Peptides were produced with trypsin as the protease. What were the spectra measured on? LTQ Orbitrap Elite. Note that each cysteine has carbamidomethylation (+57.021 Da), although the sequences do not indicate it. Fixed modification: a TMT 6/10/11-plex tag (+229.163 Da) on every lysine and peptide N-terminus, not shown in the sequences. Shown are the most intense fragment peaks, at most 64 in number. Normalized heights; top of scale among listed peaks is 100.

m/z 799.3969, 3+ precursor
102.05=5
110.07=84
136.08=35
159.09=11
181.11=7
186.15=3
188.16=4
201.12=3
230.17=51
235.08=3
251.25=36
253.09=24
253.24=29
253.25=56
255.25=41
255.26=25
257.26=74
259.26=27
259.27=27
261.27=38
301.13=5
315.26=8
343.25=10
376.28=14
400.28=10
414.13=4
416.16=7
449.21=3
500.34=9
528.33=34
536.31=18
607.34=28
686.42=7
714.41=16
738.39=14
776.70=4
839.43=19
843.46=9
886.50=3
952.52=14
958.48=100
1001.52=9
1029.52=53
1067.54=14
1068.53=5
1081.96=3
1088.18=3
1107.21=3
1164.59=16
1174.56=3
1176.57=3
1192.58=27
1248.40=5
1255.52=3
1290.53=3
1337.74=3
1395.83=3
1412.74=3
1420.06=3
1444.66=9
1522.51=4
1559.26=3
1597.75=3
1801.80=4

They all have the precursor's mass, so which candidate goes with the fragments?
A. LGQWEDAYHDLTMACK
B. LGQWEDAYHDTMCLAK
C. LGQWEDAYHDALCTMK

The answer is A. The b and y ions that match come to 16 for A, 12 for B and 12 for C.

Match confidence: very high
Matched peaks: 102.05 immonium E, 110.07 immonium H, 136.08 immonium Y, 159.09 immonium W, 230.17 intact tag, 253.09 int. HD, 301.13 int. YH, 315.26 a1, 343.25 b1, 376.28 y1, 400.28 b2, 416.16 int. YHD, 500.34 a3, 528.33 b3, 536.31 y2, 607.34 y3, 686.42 a4, 714.41 b4, 738.39 y4, 839.43 y5, 843.46 b5, 952.52 y6, 958.48 b6, 1001.52 a7, 1029.52 b7, 1067.54 y7, 1164.59 a8, 1192.58 b8, 1444.66 b10